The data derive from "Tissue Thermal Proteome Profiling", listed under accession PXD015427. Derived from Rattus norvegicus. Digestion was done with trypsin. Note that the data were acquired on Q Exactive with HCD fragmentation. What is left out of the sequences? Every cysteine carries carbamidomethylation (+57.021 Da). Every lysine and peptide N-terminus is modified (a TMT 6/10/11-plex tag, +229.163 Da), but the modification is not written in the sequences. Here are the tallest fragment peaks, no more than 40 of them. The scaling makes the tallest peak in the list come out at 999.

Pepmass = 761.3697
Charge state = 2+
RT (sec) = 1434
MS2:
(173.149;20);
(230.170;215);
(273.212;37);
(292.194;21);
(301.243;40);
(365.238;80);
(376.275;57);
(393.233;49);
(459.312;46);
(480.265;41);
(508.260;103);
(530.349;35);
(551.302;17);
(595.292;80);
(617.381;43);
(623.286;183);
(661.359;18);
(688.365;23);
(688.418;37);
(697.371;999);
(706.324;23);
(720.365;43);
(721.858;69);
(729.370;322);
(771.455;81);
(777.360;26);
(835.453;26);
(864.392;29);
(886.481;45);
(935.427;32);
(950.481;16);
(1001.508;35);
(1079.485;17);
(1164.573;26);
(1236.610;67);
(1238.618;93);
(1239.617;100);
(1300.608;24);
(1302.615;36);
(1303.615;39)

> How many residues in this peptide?
Peptide length = 9 residues.

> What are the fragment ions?
mz,ion
230.170,whole tag
365.238,a1
376.275,y1
393.233,b1
459.312,y2-64
480.265,a2
508.260,b2
530.349,y3-64
595.292,a3
617.381,y4-64
623.286,b3
688.418,y5-64
706.324,b4-64
729.370,parent-64^2+
777.360,b5-64
835.453,y6-64
864.392,b6-64
935.427,b7-64
950.481,y7-64

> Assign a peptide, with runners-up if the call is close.
YDDM[Oxidation]ASAM[Oxidation]K
Conf.: 99%

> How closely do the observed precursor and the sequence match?
Expected m/z 761.3701; deviation -0.5 ppm.

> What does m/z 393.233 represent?
The peak at m/z 393.233 is b1: the first residue (Y), charge 1+.